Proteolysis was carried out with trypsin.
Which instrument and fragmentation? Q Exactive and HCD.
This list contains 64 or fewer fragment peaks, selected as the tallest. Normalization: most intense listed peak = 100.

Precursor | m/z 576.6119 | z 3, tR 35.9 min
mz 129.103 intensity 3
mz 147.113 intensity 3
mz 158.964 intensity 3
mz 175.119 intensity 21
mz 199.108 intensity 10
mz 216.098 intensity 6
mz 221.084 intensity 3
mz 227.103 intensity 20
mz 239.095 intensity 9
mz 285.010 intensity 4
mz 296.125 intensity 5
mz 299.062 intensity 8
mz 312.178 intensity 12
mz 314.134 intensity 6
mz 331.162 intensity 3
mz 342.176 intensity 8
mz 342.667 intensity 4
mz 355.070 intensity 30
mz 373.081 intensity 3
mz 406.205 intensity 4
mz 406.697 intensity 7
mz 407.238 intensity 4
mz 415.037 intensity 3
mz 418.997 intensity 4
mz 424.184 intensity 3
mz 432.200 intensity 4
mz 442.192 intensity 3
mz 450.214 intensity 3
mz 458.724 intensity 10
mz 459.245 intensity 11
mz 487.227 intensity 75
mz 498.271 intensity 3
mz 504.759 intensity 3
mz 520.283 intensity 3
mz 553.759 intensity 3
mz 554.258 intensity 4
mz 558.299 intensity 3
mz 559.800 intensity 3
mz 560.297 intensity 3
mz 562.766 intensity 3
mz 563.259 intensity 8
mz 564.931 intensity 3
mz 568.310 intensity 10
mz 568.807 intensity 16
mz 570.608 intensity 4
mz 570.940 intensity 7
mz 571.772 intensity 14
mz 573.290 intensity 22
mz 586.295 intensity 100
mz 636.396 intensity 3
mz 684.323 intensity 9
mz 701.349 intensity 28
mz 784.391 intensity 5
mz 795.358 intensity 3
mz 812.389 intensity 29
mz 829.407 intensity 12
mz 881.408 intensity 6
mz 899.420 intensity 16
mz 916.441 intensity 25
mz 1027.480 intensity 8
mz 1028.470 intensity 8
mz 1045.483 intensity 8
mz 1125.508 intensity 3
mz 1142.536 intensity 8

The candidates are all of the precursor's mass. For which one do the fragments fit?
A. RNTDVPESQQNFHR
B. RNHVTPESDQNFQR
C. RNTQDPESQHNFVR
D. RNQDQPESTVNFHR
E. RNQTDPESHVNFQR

Which one? A, RNTDVPESQQNFHR. The number of matched b and y ions is 19 for A, 1 for B, 1 for C, 4 for D and 1 for E.

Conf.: very high, 99%
Peak labels: 175.12 -> y1, 199.11 -> PE-28 internal, 216.10 -> NT internal, 227.10 -> PE internal, 296.13 -> PES-18 internal, 312.18 -> y2, 314.13 -> PES internal, 342.18 -> b6(2+), 342.67 -> y5-17(2+), 406.70 -> b7(2+), 442.19 -> PESQ internal, 450.21 -> b8(2+), 458.72 -> y7(2+), 459.25 -> y3, 487.23 -> b4, 558.30 -> a5, 562.77 -> y9-18(2+), 563.26 -> y9-17(2+), 570.61 -> prec-18(3+), 570.94 -> prec-17(3+), 571.77 -> y9(2+), 573.29 -> y4, 586.30 -> b5, 684.32 -> y5-17, 701.35 -> y5, 784.39 -> a7, 795.36 -> b7-17, 812.39 -> b7, 829.41 -> y6, 881.41 -> b8-18, 899.42 -> b8, 916.44 -> y7, 1027.48 -> b9, 1045.48 -> y8, 1125.51 -> y9-17, 1142.54 -> y9